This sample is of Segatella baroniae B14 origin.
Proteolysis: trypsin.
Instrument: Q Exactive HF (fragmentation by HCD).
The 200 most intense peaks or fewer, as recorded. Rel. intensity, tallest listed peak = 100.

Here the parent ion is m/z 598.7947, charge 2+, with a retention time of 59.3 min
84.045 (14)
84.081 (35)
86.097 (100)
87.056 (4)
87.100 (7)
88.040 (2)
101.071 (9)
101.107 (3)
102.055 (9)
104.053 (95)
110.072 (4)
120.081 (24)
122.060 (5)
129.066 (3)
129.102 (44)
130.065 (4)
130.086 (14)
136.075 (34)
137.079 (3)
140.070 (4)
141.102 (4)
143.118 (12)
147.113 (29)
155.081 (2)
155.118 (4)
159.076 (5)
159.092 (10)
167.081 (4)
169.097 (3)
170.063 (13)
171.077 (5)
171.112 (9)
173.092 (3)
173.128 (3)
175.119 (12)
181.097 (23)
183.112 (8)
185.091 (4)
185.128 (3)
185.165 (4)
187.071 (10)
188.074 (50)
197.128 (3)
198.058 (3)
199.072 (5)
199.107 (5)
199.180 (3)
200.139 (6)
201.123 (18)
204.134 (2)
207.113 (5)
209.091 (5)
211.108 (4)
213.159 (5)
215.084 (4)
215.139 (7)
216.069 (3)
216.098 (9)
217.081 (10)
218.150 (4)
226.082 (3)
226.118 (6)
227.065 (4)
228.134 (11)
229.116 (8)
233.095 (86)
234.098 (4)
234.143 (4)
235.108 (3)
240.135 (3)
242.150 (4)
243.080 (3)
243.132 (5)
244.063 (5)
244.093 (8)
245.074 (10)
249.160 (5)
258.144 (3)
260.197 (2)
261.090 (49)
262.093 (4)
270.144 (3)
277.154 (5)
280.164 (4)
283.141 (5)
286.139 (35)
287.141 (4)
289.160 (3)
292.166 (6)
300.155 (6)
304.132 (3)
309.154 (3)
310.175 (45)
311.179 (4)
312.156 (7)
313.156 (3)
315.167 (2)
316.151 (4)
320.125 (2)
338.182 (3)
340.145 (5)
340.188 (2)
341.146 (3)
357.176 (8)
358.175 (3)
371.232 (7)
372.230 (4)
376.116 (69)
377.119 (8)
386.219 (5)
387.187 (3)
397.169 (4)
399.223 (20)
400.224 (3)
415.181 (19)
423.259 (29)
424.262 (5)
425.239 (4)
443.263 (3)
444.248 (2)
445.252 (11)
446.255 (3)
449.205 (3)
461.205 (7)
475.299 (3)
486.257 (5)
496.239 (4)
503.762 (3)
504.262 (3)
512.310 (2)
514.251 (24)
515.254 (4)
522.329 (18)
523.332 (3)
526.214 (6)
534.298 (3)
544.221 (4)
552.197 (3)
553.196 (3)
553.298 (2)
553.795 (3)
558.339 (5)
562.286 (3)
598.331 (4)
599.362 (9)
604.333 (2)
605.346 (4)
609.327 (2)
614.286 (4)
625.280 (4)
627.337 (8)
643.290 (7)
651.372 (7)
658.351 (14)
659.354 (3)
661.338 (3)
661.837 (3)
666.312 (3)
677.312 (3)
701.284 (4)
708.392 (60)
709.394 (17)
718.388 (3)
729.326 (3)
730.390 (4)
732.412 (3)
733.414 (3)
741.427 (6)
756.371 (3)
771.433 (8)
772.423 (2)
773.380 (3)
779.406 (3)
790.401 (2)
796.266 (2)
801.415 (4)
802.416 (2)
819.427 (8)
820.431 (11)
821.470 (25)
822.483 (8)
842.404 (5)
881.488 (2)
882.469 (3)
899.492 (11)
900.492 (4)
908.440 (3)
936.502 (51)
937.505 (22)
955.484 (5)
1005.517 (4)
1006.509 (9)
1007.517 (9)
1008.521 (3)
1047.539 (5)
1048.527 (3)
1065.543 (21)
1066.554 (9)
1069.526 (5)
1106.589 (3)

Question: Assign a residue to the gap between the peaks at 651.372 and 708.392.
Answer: The peaks are 57.020 apart, matching glycine (G) with residue mass 57.021.

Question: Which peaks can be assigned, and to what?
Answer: 84.045: immonium E-H2O, 84.081: immonium K-NH3, 86.097: immonium L/I, 87.100: immonium L/I isotope, 88.040: immonium D, 101.107: immonium K, 102.055: immonium E, 104.053: immonium M, 129.102: y1-H2O, 130.086: y1-NH3, 136.075: immonium Y, 137.079: immonium Y isotope, 143.118: internal IG-CO, 147.113: y1, 159.076: internal GE-CO, 171.112: internal IG, 185.165: internal VI-CO, 187.071: internal GE, 201.123: internal DI-CO, 213.159: internal VI, 217.081: internal ED-CO, 227.065: internal ED-H2O, 229.116: internal DI, 233.095: a2, 234.098: a2 isotope, 243.080: b2-H2O, 245.074: internal ED, 249.160: internal IY-CO, 261.090: b2, 262.093: b2 isotope, 277.154: internal IY, 286.139: internal DIG, 287.141: internal DIG isotope, 292.166: y2-H2O, 300.155: internal IGE, 310.175: y2, 311.179: y2 isotope, 376.116: b3, 377.119: b3 isotope, 399.223: internal IGEV, 400.224: internal IGEV isotope, 415.181: internal EDIG, 423.259: y3, 424.262: y3 isotope, 522.329: y4, 523.332: y4 isotope, 651.372: y5, 708.392: y6, 709.394: y6 isotope, 821.470: y7, 936.502: y8, 937.505: y8 isotope, 1047.539: y9-H2O, 1048.527: y9-NH3, 1065.543: y9, 1066.554: y9 isotope

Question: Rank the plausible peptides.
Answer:
* MEDIGEVIYK | 0.99

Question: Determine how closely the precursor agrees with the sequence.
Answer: The error is -3.9 ppm, given a calculated m/z of 598.7970.